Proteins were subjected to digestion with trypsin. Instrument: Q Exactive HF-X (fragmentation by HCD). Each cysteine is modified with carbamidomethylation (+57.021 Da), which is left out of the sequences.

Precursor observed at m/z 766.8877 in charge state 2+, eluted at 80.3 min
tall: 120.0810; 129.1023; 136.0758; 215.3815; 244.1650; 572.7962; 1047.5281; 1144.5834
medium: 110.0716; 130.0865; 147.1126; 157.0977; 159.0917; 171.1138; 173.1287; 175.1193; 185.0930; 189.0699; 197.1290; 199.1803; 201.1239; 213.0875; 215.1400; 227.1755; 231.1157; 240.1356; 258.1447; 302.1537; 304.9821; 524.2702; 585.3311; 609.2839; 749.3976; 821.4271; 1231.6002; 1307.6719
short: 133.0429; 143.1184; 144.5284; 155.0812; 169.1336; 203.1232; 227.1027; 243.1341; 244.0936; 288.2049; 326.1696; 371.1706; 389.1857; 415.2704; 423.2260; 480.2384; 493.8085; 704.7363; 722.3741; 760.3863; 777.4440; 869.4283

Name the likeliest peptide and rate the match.
MGLSPPEVIEGFEK [very high, 99%]

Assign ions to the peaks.
120.0810 imm(F), 129.1023 y1-H2O+, 130.0865 y1-NH3+, 143.1184 int. GL-CO, 147.1126 y1+, 157.0977 int. SP-CO, 171.1138 int. GL, 173.1287 int. LS-CO, 185.0930 int. SP, 189.0699 b2+, 201.1239 int. LS, 215.1400 int. IE-CO, 227.1027 int. PE, 243.1341 int. IE, 258.1447 y2-H2O+, 302.1537 b3+, 326.1696 int. PEV, 371.1706 b4-H2O+, 389.1857 b4+, 423.2260 y3+, 480.2384 y4+, 524.2702 y9++, 572.7962 y10++, 609.2839 y5+, 722.3741 y6+, 821.4271 y7+, 1047.5281 y9+, 1144.5834 y10+, 1231.6002 y11+

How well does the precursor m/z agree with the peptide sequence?
From the calculated m/z, 766.8869, an error of +1.1 ppm follows.

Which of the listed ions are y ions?
y1, y3, y4, y5, y6, y7, y9, y10 and y11.

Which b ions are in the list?
b2, b3 and b4.

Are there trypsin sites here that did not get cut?
Missed sites: 0.